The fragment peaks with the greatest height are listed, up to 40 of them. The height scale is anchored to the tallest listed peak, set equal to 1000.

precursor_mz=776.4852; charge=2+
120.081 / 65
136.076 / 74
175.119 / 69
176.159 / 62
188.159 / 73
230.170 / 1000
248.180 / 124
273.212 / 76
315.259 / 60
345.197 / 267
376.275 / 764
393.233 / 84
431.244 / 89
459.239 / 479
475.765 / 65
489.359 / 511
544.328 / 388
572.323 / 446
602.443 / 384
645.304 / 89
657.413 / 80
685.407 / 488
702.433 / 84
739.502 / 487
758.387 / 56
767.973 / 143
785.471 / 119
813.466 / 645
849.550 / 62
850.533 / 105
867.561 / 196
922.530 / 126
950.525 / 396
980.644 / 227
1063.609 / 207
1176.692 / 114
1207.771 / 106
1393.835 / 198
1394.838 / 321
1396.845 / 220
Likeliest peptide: [TMT6plex]-DNILQHLLK[TMT6plex] (99%)
Precursor error: +0.5 ppm; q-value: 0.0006; Residues whose order the peaks leave open: none
Interpreted peaks:
120.081 / 65 [?]
136.076 / 74 [?]
175.119 / 69 [?]
176.159 / 62 [?]
188.159 / 73 [?]
230.170 / 1000 [cleaved tag]
248.180 / 124 [?]
273.212 / 76 [?]
315.259 / 60 [?]
345.197 / 267 [b1+]
376.275 / 764 [y1+]
393.233 / 84 [?]
431.244 / 89 [a2+]
459.239 / 479 [b2+]
475.765 / 65 [b6++]
489.359 / 511 [y2+]
544.328 / 388 [a3+]
572.323 / 446 [b3+]
602.443 / 384 [y3+]
645.304 / 89 [?]
657.413 / 80 [a4+]
685.407 / 488 [b4+]
702.433 / 84 [?]
739.502 / 487 [y4+]
758.387 / 56 [?]
767.973 / 143 [parent-NH3++]
785.471 / 119 [a5+]
813.466 / 645 [b5+]
849.550 / 62 [?]
850.533 / 105 [y5-NH3+]
867.561 / 196 [y5+]
922.530 / 126 [a6+]
950.525 / 396 [b6+]
980.644 / 227 [y6+]
1063.609 / 207 [b7+]
1176.692 / 114 [b8+]
1207.771 / 106 [y8+]
1393.835 / 198 [?]
1394.838 / 321 [?]
1396.845 / 220 [?]

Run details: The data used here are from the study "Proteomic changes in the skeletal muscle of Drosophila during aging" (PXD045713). Biological source: Drosophila melanogaster. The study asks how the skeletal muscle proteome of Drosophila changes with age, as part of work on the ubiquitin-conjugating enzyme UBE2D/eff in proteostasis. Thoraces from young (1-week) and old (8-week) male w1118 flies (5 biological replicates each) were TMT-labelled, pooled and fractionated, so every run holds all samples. The sample: run type: fraction series; strain: w1118; material: thorax (skeletal muscle), male; mixed conditions: age 1 week and 8 weeks; fraction: 7. Cleavage enzyme: trypsin. The fragmentation method was HCD, and the measurements were made on Orbitrap Fusion.